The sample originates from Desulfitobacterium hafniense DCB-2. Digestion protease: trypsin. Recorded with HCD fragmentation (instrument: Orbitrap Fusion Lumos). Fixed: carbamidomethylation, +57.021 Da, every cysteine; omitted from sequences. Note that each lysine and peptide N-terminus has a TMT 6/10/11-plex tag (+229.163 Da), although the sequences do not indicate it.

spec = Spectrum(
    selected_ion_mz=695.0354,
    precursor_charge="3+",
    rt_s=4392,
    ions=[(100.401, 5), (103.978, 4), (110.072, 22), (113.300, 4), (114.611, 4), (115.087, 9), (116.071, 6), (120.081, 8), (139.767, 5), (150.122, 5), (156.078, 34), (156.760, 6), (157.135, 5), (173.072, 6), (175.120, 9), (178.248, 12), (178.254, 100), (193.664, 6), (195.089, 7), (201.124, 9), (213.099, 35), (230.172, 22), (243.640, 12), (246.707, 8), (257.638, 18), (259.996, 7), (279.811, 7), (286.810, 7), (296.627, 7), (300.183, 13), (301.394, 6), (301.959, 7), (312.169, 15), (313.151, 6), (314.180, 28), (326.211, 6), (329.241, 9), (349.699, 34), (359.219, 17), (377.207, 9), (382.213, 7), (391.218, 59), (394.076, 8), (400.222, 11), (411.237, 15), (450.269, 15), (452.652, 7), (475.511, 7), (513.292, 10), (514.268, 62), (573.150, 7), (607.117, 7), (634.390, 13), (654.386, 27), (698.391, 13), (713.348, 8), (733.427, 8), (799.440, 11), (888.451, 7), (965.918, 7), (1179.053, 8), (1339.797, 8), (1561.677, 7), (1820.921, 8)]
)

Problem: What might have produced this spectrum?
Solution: M[Oxidation]HLATLASGSSGNSIVVGH - secure

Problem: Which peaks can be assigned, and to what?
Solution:
110.072	imm H
156.078	y1
195.089	y2-H2O
201.124	int. SI
213.099	y2
230.172	whole tag
257.638	b2++
312.169	y3
314.180	b3++
349.699	b4++
377.207	b1
391.218	b5-H2O++
400.222	b5++
411.237	y4
450.269	b2-CH4SO
514.268	b2
634.390	b4-CH4SO
698.391	b4
799.440	b5

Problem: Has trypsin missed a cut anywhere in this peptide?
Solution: The peptide contains none.

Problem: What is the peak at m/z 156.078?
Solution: Ion: y1. m/z: 156.078. Corresponds to the last residue (H), charge 1+.

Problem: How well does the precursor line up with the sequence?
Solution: By calculation the m/z is 695.0316, which means an error of +5.4 ppm.